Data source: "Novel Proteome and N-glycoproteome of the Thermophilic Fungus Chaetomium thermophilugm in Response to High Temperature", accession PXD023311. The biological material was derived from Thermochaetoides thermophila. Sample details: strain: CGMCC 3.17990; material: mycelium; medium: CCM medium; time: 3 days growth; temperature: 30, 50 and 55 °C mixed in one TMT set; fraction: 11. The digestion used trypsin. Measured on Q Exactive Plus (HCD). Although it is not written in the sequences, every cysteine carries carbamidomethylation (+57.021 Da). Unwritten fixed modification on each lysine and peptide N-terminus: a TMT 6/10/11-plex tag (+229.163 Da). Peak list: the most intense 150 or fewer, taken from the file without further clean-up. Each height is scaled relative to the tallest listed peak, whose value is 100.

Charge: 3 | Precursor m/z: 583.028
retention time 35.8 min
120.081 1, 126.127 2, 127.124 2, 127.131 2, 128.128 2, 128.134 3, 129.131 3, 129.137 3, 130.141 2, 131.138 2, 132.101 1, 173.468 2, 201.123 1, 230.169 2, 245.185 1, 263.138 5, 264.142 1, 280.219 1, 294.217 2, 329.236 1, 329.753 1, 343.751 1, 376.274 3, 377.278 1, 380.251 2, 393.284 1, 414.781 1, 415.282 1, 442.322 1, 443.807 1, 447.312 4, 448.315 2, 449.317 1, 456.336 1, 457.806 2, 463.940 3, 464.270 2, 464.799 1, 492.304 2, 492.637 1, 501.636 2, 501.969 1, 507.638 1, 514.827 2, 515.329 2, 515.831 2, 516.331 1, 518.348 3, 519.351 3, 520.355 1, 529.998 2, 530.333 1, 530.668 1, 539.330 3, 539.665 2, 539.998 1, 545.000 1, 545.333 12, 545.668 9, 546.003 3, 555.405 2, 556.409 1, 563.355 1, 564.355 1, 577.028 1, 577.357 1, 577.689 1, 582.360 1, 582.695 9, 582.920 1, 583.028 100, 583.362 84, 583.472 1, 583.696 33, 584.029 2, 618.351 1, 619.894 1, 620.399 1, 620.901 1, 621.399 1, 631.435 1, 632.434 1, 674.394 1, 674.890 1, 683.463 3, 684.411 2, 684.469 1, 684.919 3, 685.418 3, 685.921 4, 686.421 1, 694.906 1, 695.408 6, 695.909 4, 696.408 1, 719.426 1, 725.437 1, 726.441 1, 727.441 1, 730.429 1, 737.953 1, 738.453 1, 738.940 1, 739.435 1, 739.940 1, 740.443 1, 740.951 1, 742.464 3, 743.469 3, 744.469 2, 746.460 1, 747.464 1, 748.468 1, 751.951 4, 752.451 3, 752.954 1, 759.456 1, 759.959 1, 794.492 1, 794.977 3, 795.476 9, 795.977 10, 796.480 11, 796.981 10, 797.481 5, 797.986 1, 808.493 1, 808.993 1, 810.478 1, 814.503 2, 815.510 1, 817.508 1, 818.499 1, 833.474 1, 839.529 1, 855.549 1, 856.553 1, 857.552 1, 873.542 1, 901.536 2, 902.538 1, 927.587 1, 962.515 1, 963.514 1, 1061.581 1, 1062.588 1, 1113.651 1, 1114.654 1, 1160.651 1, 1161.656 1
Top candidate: KVVENPLELLL, carrying a sodium ion in place of a proton (+21.982 Da) at an undetermined site
Chance of being right: 90%
Protein match: Dihydrolipoyllysine-residue acetyltransferase component of pyruvate dehydrogenase complex, mitochondrial (CTHT_0032020, G0S4X6)
Ion assignments: reporter (126.127), reporter (127.124), reporter (127.131), reporter (128.128), reporter (128.134), reporter (129.131), reporter (129.137), reporter (130.141), reporter (131.138), y1 (132.101), tag ion (230.169), y2 (245.185), b1^2+ (294.217), b2^2+ (343.751), b3^2+ (393.284), b4^2+ (457.806), b5^2+ (514.827), b5^2+ M+1 (515.329), b5^2+ M+2 (515.831), b5^2+ M+3 (516.331), b6^2+ (563.355), p-H2O^3+ (577.028), p-H2O^3+ M+1 (577.357), p-H2O^3+ M+2 (577.689), p^3+ (583.028), p^3+ M+1 (583.362), p^3+ M+2 (583.696), p^3+ M+3 (584.029), b7^2+ (619.894), b7^2+ M+1 (620.399), b7^2+ M+2 (620.901), b7^2+ M+3 (621.399), b8^2+ (695.408), b8^2+ M+1 (695.909), b8^2+ M+2 (696.408), y6 (719.426), b9^2+ (751.951), b9^2+ M+1 (752.451), b9^2+ M+2 (752.954), b10^2+ (808.493), b10^2+ M+1 (808.993), y7 (833.474), y8 (962.515), y8 M+1 (963.514), y9 (1061.581), y9 M+1 (1062.588), y10 (1160.651), y10 M+1 (1161.656)